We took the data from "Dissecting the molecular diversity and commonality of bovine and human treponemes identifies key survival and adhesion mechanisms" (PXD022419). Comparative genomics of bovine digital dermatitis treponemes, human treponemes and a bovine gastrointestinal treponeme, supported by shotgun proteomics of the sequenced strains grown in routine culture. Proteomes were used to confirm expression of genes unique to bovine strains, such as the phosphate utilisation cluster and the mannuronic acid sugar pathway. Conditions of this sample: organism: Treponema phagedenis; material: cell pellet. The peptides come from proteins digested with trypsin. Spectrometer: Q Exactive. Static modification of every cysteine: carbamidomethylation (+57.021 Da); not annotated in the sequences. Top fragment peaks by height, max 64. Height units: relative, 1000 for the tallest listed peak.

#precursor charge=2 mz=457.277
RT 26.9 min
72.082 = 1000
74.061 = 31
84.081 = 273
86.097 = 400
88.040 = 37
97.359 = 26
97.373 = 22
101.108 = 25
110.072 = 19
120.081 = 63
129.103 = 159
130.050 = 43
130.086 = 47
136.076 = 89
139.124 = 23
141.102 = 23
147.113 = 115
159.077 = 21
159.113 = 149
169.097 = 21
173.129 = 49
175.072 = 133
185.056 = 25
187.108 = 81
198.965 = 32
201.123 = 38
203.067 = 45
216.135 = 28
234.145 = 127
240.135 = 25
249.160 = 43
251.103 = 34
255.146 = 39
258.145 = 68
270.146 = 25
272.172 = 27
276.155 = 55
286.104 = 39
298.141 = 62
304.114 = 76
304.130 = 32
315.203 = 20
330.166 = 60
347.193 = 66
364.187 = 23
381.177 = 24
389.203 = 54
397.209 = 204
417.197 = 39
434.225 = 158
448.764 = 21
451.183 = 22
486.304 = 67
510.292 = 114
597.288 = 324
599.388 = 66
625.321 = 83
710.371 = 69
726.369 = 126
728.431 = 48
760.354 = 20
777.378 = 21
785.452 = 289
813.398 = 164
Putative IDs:
* KGEITIPR (prob. 0.99)
Molecular formula: C40H72N12O12 | Monoisotopic mass: 912.5393 Da | Explained intensity: 24% | Backbone bonds with an ion: 5 of 7 | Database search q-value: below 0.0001 | Protein: 5'-nucleotidase, C-terminal domain protein (Modular protein) (FUT82_02800, A0A0B7GW18) | Neutral mass: 912.539 Da | Residues the ladder does not order: T5-I6, P7-R8
Identified fragments: {"y2": 272.172, "y4": 486.304, "y5": 599.388, "y6": 728.431, "y7": 785.452, "y2-NH3": 255.146, "b2-NH3": 169.097, "b3-NH3": 298.141, "a1": 101.108, "p-NH3²⁺": 448.764, "imm. T": 74.061, "imm. K-NH3": 84.081, "imm. L/I": 86.097}
Probable co-eluting peptide: VSTDIYSK (2+), giving y1 147.113, b2 187.108, y2 234.145, y3 397.209, y4 510.292, y5 625.321, y6 726.369, y7 813.398